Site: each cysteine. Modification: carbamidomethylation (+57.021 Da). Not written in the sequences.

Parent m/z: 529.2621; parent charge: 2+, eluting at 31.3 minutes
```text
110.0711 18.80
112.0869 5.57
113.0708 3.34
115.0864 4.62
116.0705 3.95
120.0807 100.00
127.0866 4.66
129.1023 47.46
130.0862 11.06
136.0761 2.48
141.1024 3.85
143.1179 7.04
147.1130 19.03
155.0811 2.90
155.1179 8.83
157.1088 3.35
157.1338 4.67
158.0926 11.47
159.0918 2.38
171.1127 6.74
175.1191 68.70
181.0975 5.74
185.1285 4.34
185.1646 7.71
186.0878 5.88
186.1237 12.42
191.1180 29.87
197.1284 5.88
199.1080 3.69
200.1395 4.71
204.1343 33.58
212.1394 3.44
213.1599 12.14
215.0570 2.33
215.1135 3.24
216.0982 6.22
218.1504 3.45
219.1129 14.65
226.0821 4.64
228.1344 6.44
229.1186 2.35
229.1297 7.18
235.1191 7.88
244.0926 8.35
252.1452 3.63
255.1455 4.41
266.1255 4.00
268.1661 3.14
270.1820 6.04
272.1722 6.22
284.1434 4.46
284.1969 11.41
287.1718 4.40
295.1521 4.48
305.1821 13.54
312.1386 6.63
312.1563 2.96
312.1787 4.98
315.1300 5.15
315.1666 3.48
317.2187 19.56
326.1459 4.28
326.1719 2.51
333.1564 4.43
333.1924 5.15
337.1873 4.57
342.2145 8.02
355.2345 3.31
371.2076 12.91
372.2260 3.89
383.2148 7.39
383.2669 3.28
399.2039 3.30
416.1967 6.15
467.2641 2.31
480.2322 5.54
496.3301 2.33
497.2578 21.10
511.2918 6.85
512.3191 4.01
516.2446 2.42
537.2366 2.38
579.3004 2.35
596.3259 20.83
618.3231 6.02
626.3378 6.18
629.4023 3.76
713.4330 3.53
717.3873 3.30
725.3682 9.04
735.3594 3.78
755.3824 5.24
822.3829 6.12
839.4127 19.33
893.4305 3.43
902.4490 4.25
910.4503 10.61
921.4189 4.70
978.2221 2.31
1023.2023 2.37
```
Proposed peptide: FANEVNAHR (confidence 99%)
Theoretical neutral mass: 1056.5101 Da
Precursor mass error: -0.4 ppm
Bonds covered: 8 of 8
Source protein: Microtubule-actin cross-linking factor 1, isoforms 6/7 (MACF1, O94854)
Organism: Homo sapiens
Neutral mass: 1056.510 Da
Order taken from the database: none
Assignments:
110.0711	imm(H)
112.0869	imm(R-NH3)
120.0807	imm(F)
157.1088	y(1)-H2O
158.0926	y(1)-NH3
175.1191	y(1)
186.0878	int. AN
191.1180	a(2)
216.0982	int. NE-CO
219.1129	b(2)
226.0821	int. NE-H2O
229.1186	int. EV
244.0926	int. NE
295.1521	y(2)-NH3
312.1787	y(2)
315.1300	int. ANE
333.1564	b(3)
383.2148	y(3)
480.2322	y(4)-NH3
497.2578	y(4)
579.3004	y(5)-NH3
596.3259	y(5)
725.3682	y(6)
822.3829	y(7)-NH3
839.4127	y(7)
893.4305	y(8)-NH3
910.4503	y(8)

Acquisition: Species: Homo sapiens. Conditions of this sample: clinical group: histologically normal; time: adult; material: liver; extract: basic reversed-phase peptide fractionation; method: basic reversed-phase fractionation, LTQ Orbitrap Elite; fraction: 07. Tandem mass spectra were obtained by HCD.